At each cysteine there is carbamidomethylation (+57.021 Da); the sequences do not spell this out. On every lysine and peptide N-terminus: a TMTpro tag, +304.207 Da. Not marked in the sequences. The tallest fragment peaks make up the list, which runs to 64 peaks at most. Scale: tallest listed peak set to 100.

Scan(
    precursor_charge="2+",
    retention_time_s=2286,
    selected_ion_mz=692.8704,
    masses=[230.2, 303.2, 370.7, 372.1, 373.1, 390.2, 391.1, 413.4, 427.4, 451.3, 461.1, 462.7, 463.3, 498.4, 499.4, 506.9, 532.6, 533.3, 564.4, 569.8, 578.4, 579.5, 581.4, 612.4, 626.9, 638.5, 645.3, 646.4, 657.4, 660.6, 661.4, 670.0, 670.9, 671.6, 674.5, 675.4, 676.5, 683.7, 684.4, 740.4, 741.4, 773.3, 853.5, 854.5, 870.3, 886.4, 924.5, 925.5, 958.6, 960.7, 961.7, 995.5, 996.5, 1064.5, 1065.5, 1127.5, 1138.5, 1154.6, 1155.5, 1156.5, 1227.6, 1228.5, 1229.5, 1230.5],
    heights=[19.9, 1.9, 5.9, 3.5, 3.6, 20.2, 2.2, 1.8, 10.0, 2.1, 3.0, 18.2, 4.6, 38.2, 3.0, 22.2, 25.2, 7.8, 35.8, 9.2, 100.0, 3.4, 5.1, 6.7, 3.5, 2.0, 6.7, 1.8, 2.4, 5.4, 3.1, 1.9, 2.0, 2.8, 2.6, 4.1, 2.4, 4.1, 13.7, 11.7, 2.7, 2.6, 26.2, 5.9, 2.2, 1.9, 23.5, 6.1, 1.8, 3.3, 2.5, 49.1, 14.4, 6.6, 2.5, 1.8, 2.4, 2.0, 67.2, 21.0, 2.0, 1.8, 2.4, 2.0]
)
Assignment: GHLQIAACPN 99%
Chemical formula: C53[13C]7H98N16[15N]2O17S | Precursor mass error: +0.6 ppm | Intensity explained: 69% | Bonds covered: 6 of 9 | Neutral mass: 1383.726 Da | Order not shown by the fragments: G1-L3, P9-N10
Interpreted peaks:
| m/z | ion |
|---|---|
| 578.4 | b8++ |
| 1155.5 | b8+ |
| 995.5 | b7+ |
| 498.4 | b7++ |
| 853.5 | b5+ |
| 924.5 | b6+ |
| 1156.5 | b8+ isotope |
| 390.2 | y3+ |
| 230.2 | y2+ |
| 462.7 | b6++ |
| 996.5 | b7+ isotope |
| 740.4 | b4+ |
| 427.4 | b5++ |
| 645.3 | y6+ |
| 612.4 | b3+ |
| 925.5 | b6+ isotope |
| 854.5 | b5+ isotope |
| 373.1 | y3-NH3+ |
| 372.1 | y3-H2O+ |
| 461.1 | y4+ |
| 741.4 | b4+ isotope |
| 773.3 | y7+ |
| 1138.5 | b8-NH3+ |
| 391.1 | y3+ isotope |
| 646.4 | y6+ isotope |

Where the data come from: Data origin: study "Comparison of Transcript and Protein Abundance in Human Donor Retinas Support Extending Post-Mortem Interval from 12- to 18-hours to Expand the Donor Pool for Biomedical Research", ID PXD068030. Material from Homo sapiens was analysed. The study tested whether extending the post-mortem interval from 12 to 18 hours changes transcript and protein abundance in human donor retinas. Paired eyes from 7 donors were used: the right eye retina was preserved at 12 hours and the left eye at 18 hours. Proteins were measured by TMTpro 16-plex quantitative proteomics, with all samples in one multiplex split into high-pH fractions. Retina punches were lysed in SDS/TEAB by bead beating and sonication, then S-Trap trypsin digested and TMTpro 16-plex labelled. The mixture was split into 20 online high-pH fractions, then run on low-pH 140-min RP LC on an Orbitrap Eclipse with SPS-MS3. Conditions of this sample: material: retina (macular punch inferior to fovea); mixed in multiplex: post-mortem interval 12 h and 18 h, 7 donors; fraction: high pH fraction 23% acetonitrile. Proteolytic enzyme: trypsin. Peptides were fragmented with CID and the spectra were recorded on Orbitrap Eclipse. Expect fragment mass errors of up to 0.5 m/z.